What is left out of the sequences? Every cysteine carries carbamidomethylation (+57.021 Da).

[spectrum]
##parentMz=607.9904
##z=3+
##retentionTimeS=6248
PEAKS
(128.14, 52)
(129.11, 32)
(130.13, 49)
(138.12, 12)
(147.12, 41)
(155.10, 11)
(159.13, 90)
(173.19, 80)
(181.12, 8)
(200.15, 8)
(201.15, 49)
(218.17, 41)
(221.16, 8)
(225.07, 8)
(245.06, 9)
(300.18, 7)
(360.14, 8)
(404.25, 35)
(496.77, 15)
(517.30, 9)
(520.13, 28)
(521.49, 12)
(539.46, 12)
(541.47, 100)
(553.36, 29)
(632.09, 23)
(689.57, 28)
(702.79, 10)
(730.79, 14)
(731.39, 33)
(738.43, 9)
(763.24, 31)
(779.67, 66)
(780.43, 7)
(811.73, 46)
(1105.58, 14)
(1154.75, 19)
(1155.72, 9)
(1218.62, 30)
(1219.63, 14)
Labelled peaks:
130.13 → y1-NH3+
147.12 → y1+
159.13 → imm W
173.19 → a2+
200.15 → y2-H2O+
201.15 → b2+
218.17 → y2+
404.25 → y3+
517.30 → y4+
541.47 → y13+++
632.09 → y10++
689.57 → y11++
731.39 → y6+
763.24 → y12++
811.73 → y13++
Best hit: VTPM[Oxidation]DFLRDTLLWAK - confident
Calculated monoisotopic mass: 1820.9495 Da | Precursor error: -0.1 ppm | Cleavages seen: 9 of 14 | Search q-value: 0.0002 | Source protein: Putative ligase MSMEG_5435/MSMEI_5285 (MSMEG_5435, A0R3D6) | Protein positions: 226-240 | Taxon: Mycolicibacterium smegmatis | Measured neutral mass: 1820.949 Da

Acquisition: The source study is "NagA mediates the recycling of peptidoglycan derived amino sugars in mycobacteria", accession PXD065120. The sample comes from Mycolicibacterium smegmatis. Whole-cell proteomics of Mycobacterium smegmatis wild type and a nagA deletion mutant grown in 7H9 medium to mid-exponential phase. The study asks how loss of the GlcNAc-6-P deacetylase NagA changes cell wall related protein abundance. Experimental condition: material: whole cells; medium: Middlebrook 7H9; time: mid-exponential phase (OD600 0.8); genotype: wild type. The protein sample was treated with trypsin for digestion. The mass spectrometer used for acquisition was Orbitrap Fusion. MS2 resolution: low (0.5 m/z tolerance).